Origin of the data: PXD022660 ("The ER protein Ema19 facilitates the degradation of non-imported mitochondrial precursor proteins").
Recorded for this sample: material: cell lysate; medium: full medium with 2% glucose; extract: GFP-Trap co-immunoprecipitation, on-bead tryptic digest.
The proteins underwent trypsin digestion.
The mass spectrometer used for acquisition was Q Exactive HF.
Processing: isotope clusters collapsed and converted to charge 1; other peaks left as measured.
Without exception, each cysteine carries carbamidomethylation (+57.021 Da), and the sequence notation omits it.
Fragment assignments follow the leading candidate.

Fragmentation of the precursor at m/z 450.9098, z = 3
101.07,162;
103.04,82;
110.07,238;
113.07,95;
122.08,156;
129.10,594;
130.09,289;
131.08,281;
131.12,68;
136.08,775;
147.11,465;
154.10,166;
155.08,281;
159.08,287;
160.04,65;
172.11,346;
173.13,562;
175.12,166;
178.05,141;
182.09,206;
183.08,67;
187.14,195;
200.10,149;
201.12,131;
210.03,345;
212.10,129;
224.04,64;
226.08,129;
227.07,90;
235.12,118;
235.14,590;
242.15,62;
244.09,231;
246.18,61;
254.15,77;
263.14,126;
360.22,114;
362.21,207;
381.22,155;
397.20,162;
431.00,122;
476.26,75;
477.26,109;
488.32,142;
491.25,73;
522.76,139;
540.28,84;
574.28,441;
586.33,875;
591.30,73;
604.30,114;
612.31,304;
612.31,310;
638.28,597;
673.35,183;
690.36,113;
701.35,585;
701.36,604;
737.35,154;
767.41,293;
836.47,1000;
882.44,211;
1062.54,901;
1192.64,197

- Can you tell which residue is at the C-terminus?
  Lysine [K].

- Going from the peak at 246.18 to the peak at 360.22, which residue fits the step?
  The difference is 114.04, which corresponds to asparagine (N), residue mass 114.04.

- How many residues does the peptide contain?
  It contains 12 residues.

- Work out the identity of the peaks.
  147.11 y1 +K, 246.18 y2 +V, 360.22 y3 +N, 488.32 y4 +K, 836.47 y7 +PNH, 540.28 y9++ +QD, 1192.64 y10 +I, 159.08 b2 +AS, 129.10 y1-H2O, 130.09 y1-NH3, 1062.54 y9-NH3, 254.15 b3-H2O, 131.08 a2, 477.26 int PNHK, 591.30 int PNHKN, 690.36 int PNHKNV, 101.07 immonium Q, 110.07 immonium H

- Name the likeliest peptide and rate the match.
  ASIQDPNHKNVK (near certain, 99%)

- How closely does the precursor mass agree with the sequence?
  Theoretical m/z = 450.9090, thus error = +1.8 ppm.

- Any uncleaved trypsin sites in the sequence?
  1, C-terminal to K9.